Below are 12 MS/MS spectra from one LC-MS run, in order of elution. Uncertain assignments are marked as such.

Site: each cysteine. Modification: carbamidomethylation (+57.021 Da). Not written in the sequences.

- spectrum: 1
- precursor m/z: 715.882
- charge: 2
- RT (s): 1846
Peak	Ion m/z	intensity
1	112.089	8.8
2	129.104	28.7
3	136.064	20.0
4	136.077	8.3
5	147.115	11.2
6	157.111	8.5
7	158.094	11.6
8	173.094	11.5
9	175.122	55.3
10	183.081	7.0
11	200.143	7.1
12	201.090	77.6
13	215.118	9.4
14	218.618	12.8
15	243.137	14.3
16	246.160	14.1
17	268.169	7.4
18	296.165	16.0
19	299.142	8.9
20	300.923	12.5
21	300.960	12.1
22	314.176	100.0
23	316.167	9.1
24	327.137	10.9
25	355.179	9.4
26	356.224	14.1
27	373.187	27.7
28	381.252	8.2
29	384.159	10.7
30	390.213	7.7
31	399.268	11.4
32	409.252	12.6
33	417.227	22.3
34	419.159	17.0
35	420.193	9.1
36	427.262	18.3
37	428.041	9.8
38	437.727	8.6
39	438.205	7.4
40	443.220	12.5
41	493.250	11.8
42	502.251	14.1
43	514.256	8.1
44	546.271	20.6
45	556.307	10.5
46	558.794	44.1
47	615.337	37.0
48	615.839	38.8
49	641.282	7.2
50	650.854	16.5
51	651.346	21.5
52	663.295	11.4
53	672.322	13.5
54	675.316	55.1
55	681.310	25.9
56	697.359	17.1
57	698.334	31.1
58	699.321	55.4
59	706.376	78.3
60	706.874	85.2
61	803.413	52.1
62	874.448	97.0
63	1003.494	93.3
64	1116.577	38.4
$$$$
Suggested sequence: EALLEAKEENQR via the M+1 peak - 99%
Monoisotopic mass: 1428.7209 Da | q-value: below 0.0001 | Order not fixed by the main ion series: N10-Q11
Peaks accounted for: R-17 immonium (112.089), y1-18 (157.111), y1-17 (158.094), a2 (173.094), y1 (175.122), b2-18 (183.081), int. AK (200.143), b2 (201.090), int. LE (243.137), b3-18 (296.165), b3 (314.176), int. LLE (356.224), a4 (399.268), b4-18 (409.252), y3 (417.227), b4 (427.262), y7^2+ (437.727), y8-18^2+ (493.250), y8^2+ (502.251), y4 (546.271), b5 (556.307), y9^2+ (558.794), y10^2+ (615.337), y10^2+ isotope (615.839), y11^2+ (650.854), y5 (675.316), parent-18^2+ (706.376), parent-18^2+ isotope (706.874), y6 (803.413), y7 (874.448), y8 (1003.494), y9 (1116.577)

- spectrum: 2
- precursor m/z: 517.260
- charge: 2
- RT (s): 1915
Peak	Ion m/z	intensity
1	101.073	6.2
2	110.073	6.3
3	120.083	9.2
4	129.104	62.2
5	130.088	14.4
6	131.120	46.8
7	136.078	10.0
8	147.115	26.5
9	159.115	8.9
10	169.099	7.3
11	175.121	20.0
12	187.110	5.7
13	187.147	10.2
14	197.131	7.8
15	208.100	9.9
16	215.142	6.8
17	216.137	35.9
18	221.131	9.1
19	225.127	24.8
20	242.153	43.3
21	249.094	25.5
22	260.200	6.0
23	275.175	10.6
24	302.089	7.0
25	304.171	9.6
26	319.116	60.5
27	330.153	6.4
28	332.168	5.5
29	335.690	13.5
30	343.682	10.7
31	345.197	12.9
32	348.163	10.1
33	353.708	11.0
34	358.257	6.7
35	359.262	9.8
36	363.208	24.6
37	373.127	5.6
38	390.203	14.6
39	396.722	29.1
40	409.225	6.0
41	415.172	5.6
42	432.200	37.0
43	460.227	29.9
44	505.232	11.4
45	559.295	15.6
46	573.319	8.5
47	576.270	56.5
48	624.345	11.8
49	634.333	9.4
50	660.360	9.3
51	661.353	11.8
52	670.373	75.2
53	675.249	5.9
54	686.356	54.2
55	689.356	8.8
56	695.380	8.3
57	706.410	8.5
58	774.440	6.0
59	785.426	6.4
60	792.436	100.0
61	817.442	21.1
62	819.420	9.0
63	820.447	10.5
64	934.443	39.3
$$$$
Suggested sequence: VN[Deamidated]GQCDVLK - 85%
Monoisotopic mass: 1032.4910 Da | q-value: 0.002 | Order not fixed by the main ion series: G3-Q4, C5-D6
Peaks accounted for: Q immonium (101.073), y1-18 (129.104), y1-17 (130.088), y1 (147.115), a2 (187.110), y2 (260.200), y5 (634.333), b6 (675.249), y7 (819.420), y8 (934.443)

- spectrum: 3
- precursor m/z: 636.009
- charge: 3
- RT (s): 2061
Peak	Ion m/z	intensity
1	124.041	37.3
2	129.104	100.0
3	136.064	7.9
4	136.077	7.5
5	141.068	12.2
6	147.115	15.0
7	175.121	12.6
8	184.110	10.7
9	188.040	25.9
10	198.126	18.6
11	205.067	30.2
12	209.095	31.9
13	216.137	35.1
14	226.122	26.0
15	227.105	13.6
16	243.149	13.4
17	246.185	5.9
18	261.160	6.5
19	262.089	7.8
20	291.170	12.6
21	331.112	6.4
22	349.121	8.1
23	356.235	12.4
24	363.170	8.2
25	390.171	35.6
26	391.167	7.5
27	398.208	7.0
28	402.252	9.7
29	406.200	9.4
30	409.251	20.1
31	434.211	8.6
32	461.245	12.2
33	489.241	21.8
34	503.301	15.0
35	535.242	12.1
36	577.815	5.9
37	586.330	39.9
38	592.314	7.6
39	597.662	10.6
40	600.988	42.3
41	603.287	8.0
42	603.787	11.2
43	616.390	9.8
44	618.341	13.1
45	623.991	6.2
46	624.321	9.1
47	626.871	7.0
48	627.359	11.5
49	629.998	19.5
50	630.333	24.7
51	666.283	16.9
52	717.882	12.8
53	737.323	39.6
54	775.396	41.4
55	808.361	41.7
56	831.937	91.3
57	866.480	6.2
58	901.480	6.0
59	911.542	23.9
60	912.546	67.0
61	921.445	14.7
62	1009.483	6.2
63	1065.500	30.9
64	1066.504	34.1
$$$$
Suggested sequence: NKIDRPGEESYIQTVR via the M+1 peak - 90%
Monoisotopic mass: 1903.9752 Da | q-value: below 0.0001 | Order not fixed by the main ion series: R5-E9, S10-Y11, Q13-V15
Peaks accounted for: Y immonium (136.077), y1 (175.121), b2-17 (226.122), b2 (243.149), b3 (356.235), y4 (503.301), y15^3+ (597.662), y5 (616.390), parent-17^3+ (629.998), parent-17^3+ isotope (630.333), y12^2+ (717.882), y13^2+ (775.396), y14^2+ (831.937), y7 (866.480)

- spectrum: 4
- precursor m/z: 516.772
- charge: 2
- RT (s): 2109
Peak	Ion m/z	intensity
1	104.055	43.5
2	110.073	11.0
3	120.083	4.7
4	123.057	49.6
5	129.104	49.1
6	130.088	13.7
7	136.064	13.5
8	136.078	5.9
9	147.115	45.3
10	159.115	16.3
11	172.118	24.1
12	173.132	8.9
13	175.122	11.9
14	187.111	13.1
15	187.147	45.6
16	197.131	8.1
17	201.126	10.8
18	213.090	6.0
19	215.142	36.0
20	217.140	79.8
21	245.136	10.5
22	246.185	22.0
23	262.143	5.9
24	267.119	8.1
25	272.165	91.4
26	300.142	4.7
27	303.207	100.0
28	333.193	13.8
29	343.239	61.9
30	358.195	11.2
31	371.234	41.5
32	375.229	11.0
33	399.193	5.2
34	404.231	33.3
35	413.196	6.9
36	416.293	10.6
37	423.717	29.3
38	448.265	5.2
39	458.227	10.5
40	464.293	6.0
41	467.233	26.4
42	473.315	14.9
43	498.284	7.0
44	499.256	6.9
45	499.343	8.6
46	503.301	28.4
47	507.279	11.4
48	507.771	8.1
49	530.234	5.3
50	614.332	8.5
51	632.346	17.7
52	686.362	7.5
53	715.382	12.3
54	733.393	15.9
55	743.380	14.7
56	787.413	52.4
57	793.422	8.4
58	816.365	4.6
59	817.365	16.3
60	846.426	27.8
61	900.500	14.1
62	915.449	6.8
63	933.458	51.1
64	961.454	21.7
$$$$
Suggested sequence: VSMT[Dehydrated]EVAGTR - 85%
Monoisotopic mass: 1031.5070 Da | Order not fixed by the main ion series: G8-T9
Peaks accounted for: M immonium (104.055), a2 (159.115), y1 (175.122), b2 (187.111), b3-18 (300.142), y3 (333.193), y7^2+ (358.195), y4 (404.231), y8^2+ (423.717), y9-18^2+ (458.227), y9^2+ (467.233), y5 (503.301), b5 (530.234), y6-18 (614.332), y6 (632.346), y7 (715.382), y8 (846.426), y9-18 (915.449), y9 (933.458)

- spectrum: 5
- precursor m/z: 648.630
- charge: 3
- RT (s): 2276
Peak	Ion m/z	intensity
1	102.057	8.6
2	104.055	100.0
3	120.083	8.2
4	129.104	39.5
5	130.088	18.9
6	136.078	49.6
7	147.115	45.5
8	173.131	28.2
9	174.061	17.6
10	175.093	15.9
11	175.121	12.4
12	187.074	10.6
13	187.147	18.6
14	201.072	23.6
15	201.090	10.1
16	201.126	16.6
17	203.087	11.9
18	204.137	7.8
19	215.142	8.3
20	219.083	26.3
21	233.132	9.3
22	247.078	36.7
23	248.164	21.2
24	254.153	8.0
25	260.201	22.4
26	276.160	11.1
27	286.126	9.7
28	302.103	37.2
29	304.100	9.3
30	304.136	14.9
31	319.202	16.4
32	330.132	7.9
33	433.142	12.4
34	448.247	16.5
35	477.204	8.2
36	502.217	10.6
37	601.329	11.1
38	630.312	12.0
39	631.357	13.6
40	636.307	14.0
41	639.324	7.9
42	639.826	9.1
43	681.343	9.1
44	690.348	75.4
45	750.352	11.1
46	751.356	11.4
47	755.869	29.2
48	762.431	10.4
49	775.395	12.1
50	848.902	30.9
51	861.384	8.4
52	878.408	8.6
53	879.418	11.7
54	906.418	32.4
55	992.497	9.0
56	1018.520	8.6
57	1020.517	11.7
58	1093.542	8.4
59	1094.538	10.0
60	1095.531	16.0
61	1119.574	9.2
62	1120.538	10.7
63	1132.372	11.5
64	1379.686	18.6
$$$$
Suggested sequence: MDGEMPYTDKSSPDEIK via the M+1 peak - 99%
Monoisotopic mass: 1941.8336 Da | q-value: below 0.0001 | Order not fixed by the main ion series: P6-Y7, D9-K10, P13-E15
Peaks accounted for: E immonium (102.057), M immonium (104.055), y1-18 (129.104), y1-17 (130.088), Y immonium (136.078), y1 (147.115), int. GE (187.074), a2 (219.083), b2 (247.078), y2 (260.201), int. DGE (302.103), b3 (304.100), b4 (433.142), int. PYTD (477.204), y5 (601.329), y12-18^2+ (681.343), y12^2+ (690.348), y13^2+ (755.869), y7 (775.395), y15^2+ (848.902), y16^2+ (906.418), y9 (1018.520), y10 (1119.574), y12 (1379.686)

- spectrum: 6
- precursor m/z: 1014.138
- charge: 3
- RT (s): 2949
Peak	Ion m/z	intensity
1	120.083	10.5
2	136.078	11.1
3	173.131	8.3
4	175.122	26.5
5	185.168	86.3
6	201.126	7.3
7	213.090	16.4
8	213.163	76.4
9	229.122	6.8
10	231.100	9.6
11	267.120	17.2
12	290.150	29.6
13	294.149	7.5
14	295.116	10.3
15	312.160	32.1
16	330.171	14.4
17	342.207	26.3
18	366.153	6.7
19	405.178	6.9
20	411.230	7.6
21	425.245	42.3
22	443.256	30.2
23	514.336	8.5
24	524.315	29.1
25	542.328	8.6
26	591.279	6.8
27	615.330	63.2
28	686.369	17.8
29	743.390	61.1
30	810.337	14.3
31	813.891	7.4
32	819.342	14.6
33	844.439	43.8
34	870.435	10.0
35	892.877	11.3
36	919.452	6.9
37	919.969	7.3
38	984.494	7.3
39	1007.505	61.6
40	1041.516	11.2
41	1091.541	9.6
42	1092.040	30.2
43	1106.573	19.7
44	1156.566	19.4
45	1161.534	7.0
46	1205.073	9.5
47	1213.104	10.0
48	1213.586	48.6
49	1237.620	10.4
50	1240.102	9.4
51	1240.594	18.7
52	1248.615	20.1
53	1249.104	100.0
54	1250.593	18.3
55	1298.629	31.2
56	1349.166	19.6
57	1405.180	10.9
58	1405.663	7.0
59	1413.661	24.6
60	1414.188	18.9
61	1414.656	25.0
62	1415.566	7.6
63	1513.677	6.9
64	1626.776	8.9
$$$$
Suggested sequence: MYAGAAEDAHSYGETTFMVYTGAPQNTR via the M+1 peak - 90%
Monoisotopic mass: 3038.3175 Da | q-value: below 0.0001 | Order not fixed by the main ion series: M1-Y2, G4-F17, P24-T27
Peaks accounted for: F immonium (120.083), Y immonium (136.078), y1 (175.122), a2 (267.120), b2 (295.116), b3 (366.153), y5 (615.330), y6 (686.369), y7 (743.390), b16-18^2+ (819.342), y8 (844.439), b17-18^2+ (892.877), y9 (1007.505), y10 (1106.573), y11 (1237.620)

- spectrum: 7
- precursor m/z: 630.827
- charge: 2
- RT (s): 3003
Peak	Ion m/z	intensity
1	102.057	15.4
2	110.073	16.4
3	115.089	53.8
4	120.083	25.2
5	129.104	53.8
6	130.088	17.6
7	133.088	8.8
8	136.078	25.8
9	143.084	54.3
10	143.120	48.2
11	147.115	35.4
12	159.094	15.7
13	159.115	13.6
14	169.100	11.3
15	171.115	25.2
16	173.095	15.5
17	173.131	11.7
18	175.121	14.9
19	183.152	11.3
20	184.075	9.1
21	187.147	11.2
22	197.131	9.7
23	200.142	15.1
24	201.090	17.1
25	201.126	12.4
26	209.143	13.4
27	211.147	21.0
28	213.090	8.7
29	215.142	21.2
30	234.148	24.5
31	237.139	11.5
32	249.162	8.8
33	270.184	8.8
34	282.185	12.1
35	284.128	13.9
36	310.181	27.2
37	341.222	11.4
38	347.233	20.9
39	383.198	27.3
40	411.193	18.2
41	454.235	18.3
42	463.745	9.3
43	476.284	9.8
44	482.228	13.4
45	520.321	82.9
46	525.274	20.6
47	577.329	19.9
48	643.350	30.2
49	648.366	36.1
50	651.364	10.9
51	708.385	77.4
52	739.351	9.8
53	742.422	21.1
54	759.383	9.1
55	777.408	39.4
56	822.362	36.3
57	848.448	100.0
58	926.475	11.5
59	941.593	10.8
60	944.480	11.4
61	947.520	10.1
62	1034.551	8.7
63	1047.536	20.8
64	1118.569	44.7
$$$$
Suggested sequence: AAAD[Dehydrated]ELGMPLYK - 60%; or AAADE[Dehydrated]LGMPLYK - 30%
The doubt is over which residue is modified.
Peaks accounted for under the best match: E immonium (102.057), a2 (115.089), y1-18 (129.104), y1-17 (130.088), Y immonium (136.078), b2 (143.084), y1 (147.115), y2 (310.181), int. AD[Dehydrated]EL (411.193), y4 (520.321), y5 (651.364), y6 (708.385), y9 (1047.536), y10 (1118.569)

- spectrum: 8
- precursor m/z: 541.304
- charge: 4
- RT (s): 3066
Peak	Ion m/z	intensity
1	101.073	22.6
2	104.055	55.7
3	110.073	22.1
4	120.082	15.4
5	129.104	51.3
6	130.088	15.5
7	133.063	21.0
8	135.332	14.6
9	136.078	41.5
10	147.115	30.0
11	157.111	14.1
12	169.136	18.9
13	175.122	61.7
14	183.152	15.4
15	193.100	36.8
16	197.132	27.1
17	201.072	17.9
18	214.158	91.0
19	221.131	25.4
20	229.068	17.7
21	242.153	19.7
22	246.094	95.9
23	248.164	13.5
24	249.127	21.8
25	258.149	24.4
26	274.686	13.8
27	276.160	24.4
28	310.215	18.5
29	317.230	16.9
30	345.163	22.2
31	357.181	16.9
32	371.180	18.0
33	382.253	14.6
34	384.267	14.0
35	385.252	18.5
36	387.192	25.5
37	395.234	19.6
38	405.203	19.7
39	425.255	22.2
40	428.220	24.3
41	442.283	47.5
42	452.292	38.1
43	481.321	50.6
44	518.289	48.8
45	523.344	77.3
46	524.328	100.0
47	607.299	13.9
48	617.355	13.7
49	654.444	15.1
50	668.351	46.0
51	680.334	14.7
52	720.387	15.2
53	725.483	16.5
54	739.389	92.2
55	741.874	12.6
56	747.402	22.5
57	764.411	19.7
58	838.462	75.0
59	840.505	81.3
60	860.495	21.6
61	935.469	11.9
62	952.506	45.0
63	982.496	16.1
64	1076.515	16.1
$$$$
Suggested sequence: QIKVPIYSHLSYDVLEEK via the M+1 peak - 90%
Monoisotopic mass: 2160.1467 Da | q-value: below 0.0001 | Order not fixed by the main ion series: Q1-I2, K3-I6, Y7-D13
Peaks accounted for: a1 (101.073), H immonium (110.073), y1-18 (129.104), y1-17 (130.088), Y immonium (136.078), y1 (147.115), a2 (214.158), b2 (242.153), y2-18 (258.149), b5-18^2+ (274.686), y2 (276.160), int. VPI (310.215), y3-18 (387.192), y3 (405.203), b4-17 (452.292), y4 (518.289), y5 (617.355), y12^2+ (741.874), b13-17^2+ (764.411)

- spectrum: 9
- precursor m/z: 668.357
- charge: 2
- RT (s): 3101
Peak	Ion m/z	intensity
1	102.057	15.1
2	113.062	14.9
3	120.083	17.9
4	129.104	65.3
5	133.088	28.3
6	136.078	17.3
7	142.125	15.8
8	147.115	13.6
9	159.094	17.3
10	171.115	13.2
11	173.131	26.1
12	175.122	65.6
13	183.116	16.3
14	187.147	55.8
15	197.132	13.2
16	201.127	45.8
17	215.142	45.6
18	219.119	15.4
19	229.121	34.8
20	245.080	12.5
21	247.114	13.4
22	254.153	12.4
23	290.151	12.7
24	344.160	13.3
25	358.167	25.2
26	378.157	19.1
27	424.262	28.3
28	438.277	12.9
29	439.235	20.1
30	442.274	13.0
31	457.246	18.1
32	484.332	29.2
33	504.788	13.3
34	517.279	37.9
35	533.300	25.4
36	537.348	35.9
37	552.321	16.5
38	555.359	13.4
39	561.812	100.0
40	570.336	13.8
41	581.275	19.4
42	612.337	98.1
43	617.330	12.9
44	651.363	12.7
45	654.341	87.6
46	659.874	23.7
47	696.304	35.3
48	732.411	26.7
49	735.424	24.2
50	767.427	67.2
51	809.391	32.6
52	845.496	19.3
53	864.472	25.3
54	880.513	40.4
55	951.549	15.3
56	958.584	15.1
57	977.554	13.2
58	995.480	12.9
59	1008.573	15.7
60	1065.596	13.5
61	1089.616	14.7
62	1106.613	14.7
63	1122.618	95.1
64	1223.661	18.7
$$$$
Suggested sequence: IDELENYVLAR via the M+1 peak - 70%
Peaks accounted for: E immonium (102.057), Y immonium (136.078), y1 (175.122), a2 (201.127), b2 (229.121), b3 (358.167), y6 (735.424), y7 (864.472), y8 (977.554)

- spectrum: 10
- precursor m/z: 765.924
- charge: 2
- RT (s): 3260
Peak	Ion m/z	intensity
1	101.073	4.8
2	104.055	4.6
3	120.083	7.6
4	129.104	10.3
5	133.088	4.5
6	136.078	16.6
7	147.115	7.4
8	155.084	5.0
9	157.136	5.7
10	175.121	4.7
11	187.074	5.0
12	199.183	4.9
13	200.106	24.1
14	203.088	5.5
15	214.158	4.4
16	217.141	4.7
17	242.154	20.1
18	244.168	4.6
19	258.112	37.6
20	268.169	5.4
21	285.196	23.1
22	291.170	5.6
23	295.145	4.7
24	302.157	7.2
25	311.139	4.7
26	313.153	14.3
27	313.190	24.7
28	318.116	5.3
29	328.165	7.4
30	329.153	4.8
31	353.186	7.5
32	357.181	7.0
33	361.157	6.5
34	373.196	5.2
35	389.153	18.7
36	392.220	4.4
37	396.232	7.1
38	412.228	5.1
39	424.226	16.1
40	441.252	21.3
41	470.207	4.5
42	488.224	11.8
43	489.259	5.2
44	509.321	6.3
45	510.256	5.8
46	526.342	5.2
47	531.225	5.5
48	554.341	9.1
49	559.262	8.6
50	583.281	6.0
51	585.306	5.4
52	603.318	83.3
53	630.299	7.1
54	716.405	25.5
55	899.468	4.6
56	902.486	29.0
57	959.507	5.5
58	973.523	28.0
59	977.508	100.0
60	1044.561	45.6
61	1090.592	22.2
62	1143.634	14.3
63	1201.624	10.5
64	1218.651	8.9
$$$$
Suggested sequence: AGAIQLPIGAEDTFK - 90%
Monoisotopic mass: 1529.8090 Da | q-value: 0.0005 | Order not fixed by the main ion series: A1-A3, P7-F14
Peaks accounted for: a2 (101.073), F immonium (120.083), y1-18 (129.104), y1 (147.115), b3 (200.106), int. GAI (242.154), int. GAE (258.112), int. PIG (268.169), a4 (285.196), b4 (313.190), b5-17 (424.226), b5 (441.252), y9^2+ (489.259), a6 (526.342), b6 (554.341), int. PIGAED (583.281), y9 (977.508), y10 (1090.592), y11-17 (1201.624), y11 (1218.651)

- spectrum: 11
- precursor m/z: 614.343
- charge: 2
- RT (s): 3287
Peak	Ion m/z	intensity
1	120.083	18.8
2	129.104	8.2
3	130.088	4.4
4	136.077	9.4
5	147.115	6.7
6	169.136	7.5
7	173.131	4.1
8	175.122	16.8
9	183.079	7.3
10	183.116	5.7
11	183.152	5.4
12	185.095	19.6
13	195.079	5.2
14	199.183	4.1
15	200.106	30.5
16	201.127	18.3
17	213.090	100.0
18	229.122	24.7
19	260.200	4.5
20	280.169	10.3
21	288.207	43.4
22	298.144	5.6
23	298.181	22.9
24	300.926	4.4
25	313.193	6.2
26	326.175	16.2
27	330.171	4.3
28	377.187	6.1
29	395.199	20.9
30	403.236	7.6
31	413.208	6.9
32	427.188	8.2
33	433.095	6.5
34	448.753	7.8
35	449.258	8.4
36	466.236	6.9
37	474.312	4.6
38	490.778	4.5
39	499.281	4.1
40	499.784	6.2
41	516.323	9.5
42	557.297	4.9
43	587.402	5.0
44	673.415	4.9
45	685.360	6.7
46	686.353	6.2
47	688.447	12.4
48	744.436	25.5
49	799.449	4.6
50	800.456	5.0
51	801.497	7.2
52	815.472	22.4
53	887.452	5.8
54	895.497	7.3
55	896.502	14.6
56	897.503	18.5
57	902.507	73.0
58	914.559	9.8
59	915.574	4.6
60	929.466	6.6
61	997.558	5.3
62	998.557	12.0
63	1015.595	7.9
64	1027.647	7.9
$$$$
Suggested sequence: [Delta:H(2)C(2)]-EGISAEVIDLR - 90%
Monoisotopic mass: 1226.6507 Da | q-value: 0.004 | Order not fixed by the main ion series: E1-G2, E6-V7
Peaks accounted for: int. IS-28 (173.131), y1 (175.122), int. IS-18 (183.116), a2 (185.095), b2-18 (195.079), int. IS (201.127), b2 (213.090), int. EV (229.122), y2 (288.207), a3 (298.181), b3 (326.175), b4-18 (395.199), y3 (403.236), b4 (413.208), b5-18 (466.236), y9-17^2+ (499.784), y4 (516.323), y6 (744.436), y7 (815.472), y8 (902.507), y9-17 (998.557), y9 (1015.595)

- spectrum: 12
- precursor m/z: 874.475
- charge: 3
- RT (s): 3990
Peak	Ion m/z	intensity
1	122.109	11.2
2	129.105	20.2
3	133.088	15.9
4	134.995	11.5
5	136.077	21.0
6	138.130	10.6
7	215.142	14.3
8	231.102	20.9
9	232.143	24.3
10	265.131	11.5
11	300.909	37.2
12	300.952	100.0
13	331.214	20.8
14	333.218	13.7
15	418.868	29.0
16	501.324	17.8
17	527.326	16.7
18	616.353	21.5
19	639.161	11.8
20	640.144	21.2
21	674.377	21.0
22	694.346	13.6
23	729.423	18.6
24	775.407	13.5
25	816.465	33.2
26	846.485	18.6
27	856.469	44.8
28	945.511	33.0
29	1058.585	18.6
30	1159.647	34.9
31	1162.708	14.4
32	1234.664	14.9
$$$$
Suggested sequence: TEFIKETLAAEN[Deamidated]ITLESLDAVVGR via the M+1 peak - 80%; or TEFIKETLAAENITLESLDAVVGR via the M+2 peak - 5%
The extra dalton could be deamidation or an isotope peak.
Peaks accounted for under the best match: b2 (231.102), y2 (232.143), y3 (331.214), y5 (501.324), y6 (616.353), y7 (729.423), y8 (816.465), y9 (945.511), y10 (1058.585), y11 (1159.647)

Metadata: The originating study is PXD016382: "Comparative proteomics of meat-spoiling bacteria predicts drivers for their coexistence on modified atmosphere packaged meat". Sample details: material: bacterial cells; medium: meat simulation medium; time: exponential growth phase. Protease for the digest: trypsin. Measured on Q Exactive HF-X (HCD).